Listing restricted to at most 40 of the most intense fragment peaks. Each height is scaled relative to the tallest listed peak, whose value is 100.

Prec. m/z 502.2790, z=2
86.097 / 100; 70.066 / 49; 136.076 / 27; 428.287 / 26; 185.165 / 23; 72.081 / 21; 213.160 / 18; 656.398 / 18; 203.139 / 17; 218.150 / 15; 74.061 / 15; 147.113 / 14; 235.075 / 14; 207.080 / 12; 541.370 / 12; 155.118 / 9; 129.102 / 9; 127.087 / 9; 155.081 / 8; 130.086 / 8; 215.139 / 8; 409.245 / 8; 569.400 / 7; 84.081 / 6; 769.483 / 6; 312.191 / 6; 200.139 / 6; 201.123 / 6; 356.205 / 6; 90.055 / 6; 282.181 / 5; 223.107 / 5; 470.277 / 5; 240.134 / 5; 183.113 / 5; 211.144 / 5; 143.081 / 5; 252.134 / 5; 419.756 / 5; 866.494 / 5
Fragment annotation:
70.066  Imm-P
84.081  Imm-K-NH3
86.097  Imm-L/I
129.102  y1-H2O
130.086  y1-NH3
147.113  y1
200.139  y2-H2O
201.123  y2-NH3
207.080  a2
211.144  internal-LP
218.150  y2
235.075  b2
282.181  internal-PIA
419.756  y8-H2O++
428.287  y4
470.277  parent-CH4SO++
541.370  y5
656.398  y6
769.483  y7
Proposed peptide: M[Oxidation]SLDLPIAK - 99%
Error: +1.5 ppm
Matched intensity: 59%
Bond coverage: 6 of 8
Organism: Porites lobata
Measured neutral mass: 1002.543 Da

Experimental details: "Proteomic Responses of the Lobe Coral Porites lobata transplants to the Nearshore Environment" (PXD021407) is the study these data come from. Organism(s): Porites lobata. Recorded for this sample: material: coral fragment; extract: host S9 post-mitochondrial protein fraction, tryptic digest. For digestion, trypsin was used. Instrument: Q Exactive (fragmentation by HCD).